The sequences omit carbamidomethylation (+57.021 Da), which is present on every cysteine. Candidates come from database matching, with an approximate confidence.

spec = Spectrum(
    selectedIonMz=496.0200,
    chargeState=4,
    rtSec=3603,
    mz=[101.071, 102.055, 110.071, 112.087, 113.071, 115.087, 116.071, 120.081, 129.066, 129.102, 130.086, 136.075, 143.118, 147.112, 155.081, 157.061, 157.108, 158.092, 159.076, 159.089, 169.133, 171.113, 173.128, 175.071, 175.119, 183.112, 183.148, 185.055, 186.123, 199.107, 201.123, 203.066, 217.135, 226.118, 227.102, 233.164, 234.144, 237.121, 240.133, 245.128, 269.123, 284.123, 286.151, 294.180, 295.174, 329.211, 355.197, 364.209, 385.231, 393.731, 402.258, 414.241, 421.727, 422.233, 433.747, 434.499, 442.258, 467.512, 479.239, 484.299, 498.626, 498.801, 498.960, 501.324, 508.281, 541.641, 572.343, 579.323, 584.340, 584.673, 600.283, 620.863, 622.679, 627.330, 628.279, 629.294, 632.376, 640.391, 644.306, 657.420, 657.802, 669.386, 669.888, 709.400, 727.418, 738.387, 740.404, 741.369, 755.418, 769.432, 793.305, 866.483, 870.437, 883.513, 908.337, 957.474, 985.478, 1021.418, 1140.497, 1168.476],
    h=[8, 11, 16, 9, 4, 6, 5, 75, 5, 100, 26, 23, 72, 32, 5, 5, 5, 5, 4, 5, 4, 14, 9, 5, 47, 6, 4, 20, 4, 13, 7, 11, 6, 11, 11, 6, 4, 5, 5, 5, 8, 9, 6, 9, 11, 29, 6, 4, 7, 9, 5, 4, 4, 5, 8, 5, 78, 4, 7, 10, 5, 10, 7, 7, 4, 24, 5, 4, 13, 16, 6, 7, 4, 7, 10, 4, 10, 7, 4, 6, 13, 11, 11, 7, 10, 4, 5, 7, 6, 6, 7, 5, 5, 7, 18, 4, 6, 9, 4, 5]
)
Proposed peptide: DDKERPPFIPEGVVARR
Est. probability: 99%
Calculated monoisotopic mass: 1980.0541 Da | Intensity explained: 43% | Bonds covered: 14 of 16 | Species: Homo sapiens
Ion assignments:
102.055	Imm-E
112.087	Imm-R-NH3
120.081	Imm-F
157.108	y1-H2O
158.092	y1-NH3
175.119	y1
203.066	a2
284.123	internal PEG
295.174	y8+++
329.211	y6++
385.231	y3-NH3
393.731	y7++
402.258	y3
414.241	y11+++
433.747	y8-NH3++
442.258	y8++
484.299	y4-NH3
498.626	y13+++
498.801	y9++
498.960	y13+++ isotope
501.324	y4
541.641	y14+++
572.343	y10++
584.340	y15+++
584.673	y15+++ isotope
620.863	y11++
622.679	y16+++
640.391	y6-NH3
644.306	b5
657.420	y6
669.386	y12++
669.888	y12++ isotope
769.432	y7-NH3
866.483	y8-NH3
883.513	y8
957.474	a8
985.478	b8

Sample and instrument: Taxon: Homo sapiens. Experimental condition: material: peripheral blood mononuclear cells; treatment: inflammatory stimulation; extract: nuclear proteins; method: Q Exactive LC-MS/MS. The protein sample was treated with trypsin for digestion. The technique used to fragment the peptides was HCD.